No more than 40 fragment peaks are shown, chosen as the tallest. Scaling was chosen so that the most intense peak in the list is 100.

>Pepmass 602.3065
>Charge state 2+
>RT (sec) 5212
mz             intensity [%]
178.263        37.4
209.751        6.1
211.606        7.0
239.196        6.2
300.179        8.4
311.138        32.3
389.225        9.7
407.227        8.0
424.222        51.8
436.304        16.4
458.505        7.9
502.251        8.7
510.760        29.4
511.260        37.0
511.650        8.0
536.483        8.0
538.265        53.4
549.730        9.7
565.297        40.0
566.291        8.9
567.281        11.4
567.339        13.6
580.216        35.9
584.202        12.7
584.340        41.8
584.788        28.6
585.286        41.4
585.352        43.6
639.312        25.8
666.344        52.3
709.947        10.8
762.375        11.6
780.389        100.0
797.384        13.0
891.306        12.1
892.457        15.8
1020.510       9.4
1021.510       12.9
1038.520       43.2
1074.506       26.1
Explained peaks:
- y7, 780.389
- b4, 538.265
- y6, 666.344
- b3, 424.222
- b9, 1038.520
- y5, 565.297
- b2, 311.138
- b5, 639.312
- b8-18, 892.457
- b7, 797.384
- y7-18, 762.375
- b9-18, 1020.510
- y3, 407.227
Best hit: FYINTGTLQF (confidence 0.99)
Modifications: none | Monoisotopic mass: 1202.5972 Da | Precursor mass error: +1.1 ppm | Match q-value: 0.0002 | Taxon: Homo sapiens | Order not fixed by the main ion series: F1-Y2, G6-T7, L8-Q9

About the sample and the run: The sample was obtained from Homo sapiens. Conditions of this sample: material: brain tumor tissue; clinical group: medulloblastoma; extract: HLA class I immunoprecipitation (W6/32). No protease was added before measurement. Fragmentation was carried out by CID, with Orbitrap Fusion Lumos as the instrument.